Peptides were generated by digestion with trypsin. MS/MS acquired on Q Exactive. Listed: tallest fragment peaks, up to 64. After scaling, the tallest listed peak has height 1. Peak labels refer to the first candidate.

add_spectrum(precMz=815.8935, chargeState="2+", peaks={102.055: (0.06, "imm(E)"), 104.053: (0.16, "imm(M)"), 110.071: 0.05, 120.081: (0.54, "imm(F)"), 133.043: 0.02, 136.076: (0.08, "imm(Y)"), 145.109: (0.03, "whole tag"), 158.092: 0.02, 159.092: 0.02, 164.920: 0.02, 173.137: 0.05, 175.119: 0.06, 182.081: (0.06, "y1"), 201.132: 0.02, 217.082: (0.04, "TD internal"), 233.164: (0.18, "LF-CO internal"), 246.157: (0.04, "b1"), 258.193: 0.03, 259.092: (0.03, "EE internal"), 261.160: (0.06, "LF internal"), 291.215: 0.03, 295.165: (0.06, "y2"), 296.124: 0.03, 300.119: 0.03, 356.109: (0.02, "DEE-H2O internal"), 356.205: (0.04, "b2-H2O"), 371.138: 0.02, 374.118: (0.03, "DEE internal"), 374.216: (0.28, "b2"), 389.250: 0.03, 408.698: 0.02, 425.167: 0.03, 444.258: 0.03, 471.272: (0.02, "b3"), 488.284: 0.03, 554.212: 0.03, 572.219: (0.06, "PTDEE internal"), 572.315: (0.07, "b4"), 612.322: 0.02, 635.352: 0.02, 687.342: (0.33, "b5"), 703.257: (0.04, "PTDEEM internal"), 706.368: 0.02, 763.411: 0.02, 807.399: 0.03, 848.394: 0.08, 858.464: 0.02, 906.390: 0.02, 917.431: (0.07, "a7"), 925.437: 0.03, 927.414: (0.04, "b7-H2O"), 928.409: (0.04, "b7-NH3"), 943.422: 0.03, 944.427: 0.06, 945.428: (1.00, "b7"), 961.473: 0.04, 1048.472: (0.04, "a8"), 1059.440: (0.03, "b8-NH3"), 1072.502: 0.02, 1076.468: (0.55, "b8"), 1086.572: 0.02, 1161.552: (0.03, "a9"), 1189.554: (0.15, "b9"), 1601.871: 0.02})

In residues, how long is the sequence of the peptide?
A total of 12 residues.

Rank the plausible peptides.
[iTRAQ4plex]-TQPTDEEMLFIY
Reliability: 0.99

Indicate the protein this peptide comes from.
Acyl-CoA-binding protein (Dbi, P31786), residues 18 to 29.